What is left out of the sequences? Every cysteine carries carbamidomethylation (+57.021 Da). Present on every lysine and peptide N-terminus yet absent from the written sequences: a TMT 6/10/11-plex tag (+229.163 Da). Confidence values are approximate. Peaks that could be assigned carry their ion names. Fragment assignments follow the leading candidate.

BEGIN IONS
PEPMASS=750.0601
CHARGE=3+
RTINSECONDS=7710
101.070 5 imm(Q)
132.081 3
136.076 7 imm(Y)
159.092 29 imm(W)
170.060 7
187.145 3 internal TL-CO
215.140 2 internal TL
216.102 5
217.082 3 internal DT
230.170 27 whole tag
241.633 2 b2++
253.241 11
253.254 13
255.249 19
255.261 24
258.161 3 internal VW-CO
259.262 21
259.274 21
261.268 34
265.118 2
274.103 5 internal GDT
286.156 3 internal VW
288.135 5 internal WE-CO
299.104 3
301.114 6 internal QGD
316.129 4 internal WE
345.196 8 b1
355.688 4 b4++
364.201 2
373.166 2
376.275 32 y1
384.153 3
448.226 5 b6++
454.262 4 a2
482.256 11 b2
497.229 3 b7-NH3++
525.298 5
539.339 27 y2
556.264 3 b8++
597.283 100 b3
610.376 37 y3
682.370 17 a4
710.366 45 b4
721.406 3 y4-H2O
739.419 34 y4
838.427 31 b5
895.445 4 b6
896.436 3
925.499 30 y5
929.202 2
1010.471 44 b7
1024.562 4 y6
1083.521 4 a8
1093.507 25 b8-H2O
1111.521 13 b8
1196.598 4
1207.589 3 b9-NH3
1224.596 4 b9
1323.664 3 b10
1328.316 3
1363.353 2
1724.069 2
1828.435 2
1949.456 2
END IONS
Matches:
1. DHDIQGDTLVWEAYK, probability 0.99
PTMs: only the fixed ones; Chemical formula: C96[13C]8H156N22[15N]2O31; Calculated mass: 2247.1577 Da; Backbone bonds with an ion: 14 of 14; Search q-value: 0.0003; Protein: Reticulocalbin-3 (MGAL_10B092212B, A0A8B6GTW9); Order not fixed by the main ion series: none

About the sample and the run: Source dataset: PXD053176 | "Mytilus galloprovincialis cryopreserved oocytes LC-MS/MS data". The biological source of the sample is Mytilus galloprovincialis. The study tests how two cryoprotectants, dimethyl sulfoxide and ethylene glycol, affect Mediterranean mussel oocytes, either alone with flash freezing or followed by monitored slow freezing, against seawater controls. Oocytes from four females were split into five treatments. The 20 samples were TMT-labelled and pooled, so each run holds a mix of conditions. Digest: trypsin. Recorded on LTQ Orbitrap Elite.